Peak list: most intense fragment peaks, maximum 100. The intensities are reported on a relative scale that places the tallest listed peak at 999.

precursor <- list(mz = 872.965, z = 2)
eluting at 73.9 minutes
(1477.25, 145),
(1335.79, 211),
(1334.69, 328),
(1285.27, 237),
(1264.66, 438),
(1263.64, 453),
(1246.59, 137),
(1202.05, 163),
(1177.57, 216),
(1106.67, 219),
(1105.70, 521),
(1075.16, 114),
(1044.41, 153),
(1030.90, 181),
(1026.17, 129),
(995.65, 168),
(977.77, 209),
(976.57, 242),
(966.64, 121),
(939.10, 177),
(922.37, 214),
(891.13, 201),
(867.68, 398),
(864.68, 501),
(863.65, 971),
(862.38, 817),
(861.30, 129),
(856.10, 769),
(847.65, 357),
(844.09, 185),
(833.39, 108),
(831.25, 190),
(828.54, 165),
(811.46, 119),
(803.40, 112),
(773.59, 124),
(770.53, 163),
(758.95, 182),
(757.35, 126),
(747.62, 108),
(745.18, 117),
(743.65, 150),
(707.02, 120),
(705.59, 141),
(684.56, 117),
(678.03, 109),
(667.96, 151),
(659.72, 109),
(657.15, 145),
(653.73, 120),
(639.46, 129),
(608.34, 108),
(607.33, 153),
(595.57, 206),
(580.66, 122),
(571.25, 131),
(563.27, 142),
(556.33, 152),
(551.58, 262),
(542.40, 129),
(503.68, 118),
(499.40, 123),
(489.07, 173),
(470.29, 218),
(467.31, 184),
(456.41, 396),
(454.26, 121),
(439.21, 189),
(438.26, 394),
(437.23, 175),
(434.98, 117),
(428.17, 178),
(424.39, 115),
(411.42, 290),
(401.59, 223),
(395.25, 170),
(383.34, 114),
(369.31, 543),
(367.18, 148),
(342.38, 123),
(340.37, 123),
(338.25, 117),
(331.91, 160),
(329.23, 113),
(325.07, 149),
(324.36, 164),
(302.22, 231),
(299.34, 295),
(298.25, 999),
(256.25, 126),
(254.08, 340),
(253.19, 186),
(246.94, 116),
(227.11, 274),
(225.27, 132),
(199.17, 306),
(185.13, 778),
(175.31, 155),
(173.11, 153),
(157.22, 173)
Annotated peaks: a2 157.22; y1 175.31; b2 185.13; b3 298.25; y2 338.25; a4 383.34; y3 395.25; b4 411.42; y13(2+) 667.96; y8 862.38; prec-H2O(2+) 863.65; y9 976.57; y10 1105.70; y10 13C 1106.67; y12-NH3 1246.59; y12 1263.64; y12 13C 1264.66; y13 1334.69; y13 13C 1335.79
Assignment: ALLLASAENPDALAGYR
Conf.: very strong, 99%
Elemental formula: C77H125N21O25
Calculated mass: 1743.9155 Da
Explained intensity: 32%
Backbone bonds with an ion: 10 of 16
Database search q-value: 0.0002
Measured neutral mass: 1743.915 Da
Order not fixed by the main ion series: A1-L2, S6-A7, P10-A14

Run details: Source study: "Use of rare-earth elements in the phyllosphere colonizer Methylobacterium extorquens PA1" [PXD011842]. The sample was taken from Methylorubrum extorquens PA1. The sample: strain: PA1; material: bacterial cells; setting: in planta (Arabidopsis thaliana phyllosphere). The digesting enzyme was trypsin. Fragmentation by HCD; spectra measured on Orbitrap Fusion. Fragment masses are of low resolution, good to about 0.5 m/z.